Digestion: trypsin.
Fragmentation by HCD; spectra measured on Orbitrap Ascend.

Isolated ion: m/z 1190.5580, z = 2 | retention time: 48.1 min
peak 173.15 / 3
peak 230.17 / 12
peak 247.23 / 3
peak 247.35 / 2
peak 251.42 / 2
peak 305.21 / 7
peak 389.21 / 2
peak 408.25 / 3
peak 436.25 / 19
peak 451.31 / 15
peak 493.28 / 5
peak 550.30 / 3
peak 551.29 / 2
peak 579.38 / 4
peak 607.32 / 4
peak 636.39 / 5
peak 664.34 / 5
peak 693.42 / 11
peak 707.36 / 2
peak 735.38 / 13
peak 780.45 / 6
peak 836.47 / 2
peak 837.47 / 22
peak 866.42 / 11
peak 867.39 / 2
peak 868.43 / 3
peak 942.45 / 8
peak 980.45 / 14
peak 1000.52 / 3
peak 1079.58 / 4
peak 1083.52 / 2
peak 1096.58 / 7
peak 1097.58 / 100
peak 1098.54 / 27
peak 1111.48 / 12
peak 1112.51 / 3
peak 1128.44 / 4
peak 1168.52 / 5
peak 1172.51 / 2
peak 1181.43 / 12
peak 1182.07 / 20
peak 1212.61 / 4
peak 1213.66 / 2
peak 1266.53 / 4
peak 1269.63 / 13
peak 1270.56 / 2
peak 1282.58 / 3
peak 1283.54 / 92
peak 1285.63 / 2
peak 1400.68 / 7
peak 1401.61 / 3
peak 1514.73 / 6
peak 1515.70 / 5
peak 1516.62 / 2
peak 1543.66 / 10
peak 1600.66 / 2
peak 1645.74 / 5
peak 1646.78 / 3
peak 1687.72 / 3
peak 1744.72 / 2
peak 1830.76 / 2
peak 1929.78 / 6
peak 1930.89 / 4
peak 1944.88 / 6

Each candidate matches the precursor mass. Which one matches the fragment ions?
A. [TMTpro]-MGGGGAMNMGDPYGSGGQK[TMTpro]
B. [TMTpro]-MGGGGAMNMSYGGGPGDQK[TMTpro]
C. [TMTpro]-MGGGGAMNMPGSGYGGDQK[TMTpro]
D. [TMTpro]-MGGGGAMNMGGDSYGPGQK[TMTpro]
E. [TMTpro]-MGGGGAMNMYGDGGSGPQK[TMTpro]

The answer is A. Matching b and y ions: 29 for A, 16 for B, 16 for C, 20 for D and 16 for E.

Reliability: almost certain, 99%
Peak annotations:
1097.58,y(8)
1283.54,b(11)
837.47,y(6)
1182.07,prec-NH3(2+)
436.25,b(1)
451.31,y(1)
980.45,b(8)
1269.63,y(10)
735.38,b(6)
1111.48,b(9)
693.42,y(4)
866.42,b(7)
1543.66,b(13)
305.21,cleaved tag
1400.68,y(11)
1944.88,y(18)
1514.73,y(12)
780.45,y(5)
636.39,y(3)
664.34,b(5)
1168.52,b(10)
493.28,b(2)
1645.74,y(13)
607.32,b(4)
1266.53,b(11)-NH3
1079.58,y(8)-H2O
579.38,y(2)
1212.61,y(9)
550.30,b(3)
1000.52,y(7)
1687.72,b(15)
408.25,a(1)
1600.66,b(14)
1744.72,b(16)